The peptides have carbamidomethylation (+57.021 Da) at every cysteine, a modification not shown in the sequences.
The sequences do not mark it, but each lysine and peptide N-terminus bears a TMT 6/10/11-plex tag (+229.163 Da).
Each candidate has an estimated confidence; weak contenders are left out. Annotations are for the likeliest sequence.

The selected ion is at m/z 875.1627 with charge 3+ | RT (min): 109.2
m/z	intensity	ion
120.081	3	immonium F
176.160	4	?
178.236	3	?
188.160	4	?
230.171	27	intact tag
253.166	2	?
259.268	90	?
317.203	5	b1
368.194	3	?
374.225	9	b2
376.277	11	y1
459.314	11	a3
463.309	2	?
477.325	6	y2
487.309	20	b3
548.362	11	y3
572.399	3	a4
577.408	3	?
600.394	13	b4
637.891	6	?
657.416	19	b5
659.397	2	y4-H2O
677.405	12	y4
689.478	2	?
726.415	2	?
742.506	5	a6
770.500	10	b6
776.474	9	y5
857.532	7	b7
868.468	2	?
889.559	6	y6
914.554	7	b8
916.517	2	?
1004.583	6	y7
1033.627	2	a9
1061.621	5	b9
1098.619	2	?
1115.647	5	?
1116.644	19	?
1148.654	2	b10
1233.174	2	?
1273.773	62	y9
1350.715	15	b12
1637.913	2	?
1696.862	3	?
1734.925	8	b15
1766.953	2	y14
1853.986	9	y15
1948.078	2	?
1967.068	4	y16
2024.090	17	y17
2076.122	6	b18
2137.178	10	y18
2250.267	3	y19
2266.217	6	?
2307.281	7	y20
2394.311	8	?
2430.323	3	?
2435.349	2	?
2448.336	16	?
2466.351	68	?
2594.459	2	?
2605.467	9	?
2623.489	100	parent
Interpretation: SGLLGISGFSSDLRDIVEATK
Reliability: high
Molecular formula: C110[13C]8H197N27[15N]2O37
Calculated mass: 2622.4634 Da
Mass error: +1.1 ppm
Share of listed intensity explained: 62%
Cleavages seen: 18 of 20
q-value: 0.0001
Protein's organism: Bacillus subtilis
Precursor neutral mass: 2622.466 Da
Residues the ladder does not order: S11-D12, L13-R14

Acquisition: The sample was sourced from Bacillus subtilis PY79. Conditions of this sample: strain: PY79; material: mature spores; extract: high pH reversed-phase peptide fraction; fraction: 6. The digest was prepared with trypsin. The mass spectrometer used for acquisition was Orbitrap Fusion.